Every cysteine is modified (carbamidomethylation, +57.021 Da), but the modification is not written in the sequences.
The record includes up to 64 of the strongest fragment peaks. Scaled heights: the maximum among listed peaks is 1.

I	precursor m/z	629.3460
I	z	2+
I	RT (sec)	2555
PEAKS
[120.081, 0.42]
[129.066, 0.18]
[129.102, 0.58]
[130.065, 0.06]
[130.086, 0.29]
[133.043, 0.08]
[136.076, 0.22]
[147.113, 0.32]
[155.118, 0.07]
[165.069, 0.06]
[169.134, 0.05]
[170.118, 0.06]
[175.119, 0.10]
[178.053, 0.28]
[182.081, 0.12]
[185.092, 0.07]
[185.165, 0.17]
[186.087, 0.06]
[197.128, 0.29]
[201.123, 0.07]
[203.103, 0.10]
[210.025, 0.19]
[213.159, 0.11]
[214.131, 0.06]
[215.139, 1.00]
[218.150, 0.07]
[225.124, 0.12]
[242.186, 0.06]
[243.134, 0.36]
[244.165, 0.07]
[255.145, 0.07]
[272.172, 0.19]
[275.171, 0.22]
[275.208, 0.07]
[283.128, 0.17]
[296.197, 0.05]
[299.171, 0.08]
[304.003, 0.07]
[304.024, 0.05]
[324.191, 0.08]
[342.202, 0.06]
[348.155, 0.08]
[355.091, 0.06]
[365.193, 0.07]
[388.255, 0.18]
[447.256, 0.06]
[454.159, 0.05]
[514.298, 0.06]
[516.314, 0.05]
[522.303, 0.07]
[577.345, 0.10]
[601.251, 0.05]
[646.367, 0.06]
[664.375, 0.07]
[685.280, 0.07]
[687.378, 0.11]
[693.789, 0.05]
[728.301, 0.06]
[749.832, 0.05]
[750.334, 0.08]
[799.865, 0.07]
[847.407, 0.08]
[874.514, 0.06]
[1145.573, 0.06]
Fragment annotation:
136.076	imm. Y
182.081	y1
283.128	y2
365.193	b3
577.345	b5
646.367	b6-18
664.375	b6
874.514	b8
Candidate sequences: {"QVHLVSPLTTY": 0.90}
Formula: C58H92N14O17; Precursor error: +0.8 ppm; Explained intensity: 10%; Neutral mass: 1256.677 Da; Specificity: one end was not made by the enzyme

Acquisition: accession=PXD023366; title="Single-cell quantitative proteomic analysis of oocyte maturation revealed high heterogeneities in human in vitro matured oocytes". Species of origin: Homo sapiens. Experimental condition: material: oocyte (single cell); time: metaphase II; treatment: in vitro maturation. Digestion of the proteins employed trypsin. MS2 spectra: HCD, acquired on Q Exactive HF.